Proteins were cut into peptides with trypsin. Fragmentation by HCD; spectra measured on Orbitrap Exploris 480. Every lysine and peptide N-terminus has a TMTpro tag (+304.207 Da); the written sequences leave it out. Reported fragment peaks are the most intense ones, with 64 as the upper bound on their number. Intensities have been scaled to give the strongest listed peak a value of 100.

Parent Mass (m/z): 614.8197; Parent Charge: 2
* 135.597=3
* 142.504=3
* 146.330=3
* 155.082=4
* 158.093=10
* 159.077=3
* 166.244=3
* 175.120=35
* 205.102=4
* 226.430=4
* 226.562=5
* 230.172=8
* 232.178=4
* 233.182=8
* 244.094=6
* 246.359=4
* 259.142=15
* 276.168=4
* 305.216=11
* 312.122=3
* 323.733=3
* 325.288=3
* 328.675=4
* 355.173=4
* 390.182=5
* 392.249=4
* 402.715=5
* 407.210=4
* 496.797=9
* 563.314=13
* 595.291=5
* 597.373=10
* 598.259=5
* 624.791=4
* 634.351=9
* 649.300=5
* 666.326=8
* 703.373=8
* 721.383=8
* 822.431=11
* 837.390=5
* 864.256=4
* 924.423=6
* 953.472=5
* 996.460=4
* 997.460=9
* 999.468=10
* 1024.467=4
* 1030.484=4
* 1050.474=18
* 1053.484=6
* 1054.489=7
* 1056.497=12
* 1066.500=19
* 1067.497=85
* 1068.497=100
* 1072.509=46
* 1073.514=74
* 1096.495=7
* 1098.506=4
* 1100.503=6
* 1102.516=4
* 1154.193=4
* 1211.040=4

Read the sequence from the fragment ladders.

Converting the precursor at m/z 614.8197 (2+) to neutral mass gives 1227.625 Da.

y series (read from the C-terminus; start 19.018, water plus a proton):
y1 175.120: +156.102 = R
y2 276.168: +101.048 = T
y3 407.210: +131.042 = M
y5 595.291: +188.081 = a gap that fits G + M, or S + T (order open)
y6 666.326: +71.035 = A
y8 837.390: +171.064 = a gap that fits G + N (order open)
Beyond the last y ion, up to the whole peptide (MH+): 391.24 = S with the terminal +304.21

b series from the N-terminal end, starting value H+ (1.007):
b1 392.249: +391.242 = S with the terminal +304.21
b3 563.314: +171.065 = a gap that fits G + N (order open)
b4 634.351: +71.037 = A
b5 721.383: +87.032 = S
b6 822.431: +101.048 = T
b7 953.472: +131.041 = M
From the final b ion to the full peptide (MH+, water subtracted): 257.15 = a gap that fits R + T (order open)

So far the sequence reads S[171.065]ASTMTR, with masses in place of the unread parts.

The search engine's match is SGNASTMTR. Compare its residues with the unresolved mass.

171.065 Da is GN, whose residues add up to 171.064.
Whole peptide: calculated 1227.620 Da, measured 1227.625.

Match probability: 0.99
Ions assigned: y1-NH3 at 158.093; y1 at 175.120; y2-NH3 at 259.142; y2 at 276.168; whole tag at 305.216; y3-NH3 at 390.182; b1 at 392.249; y3 at 407.210; b3 at 563.314; y5 at 595.291; b4 at 634.351; y6-NH3 at 649.300; y6 at 666.326; b5-H2O at 703.373; b5 at 721.383; b6 at 822.431; y8 at 837.390; b7 at 953.472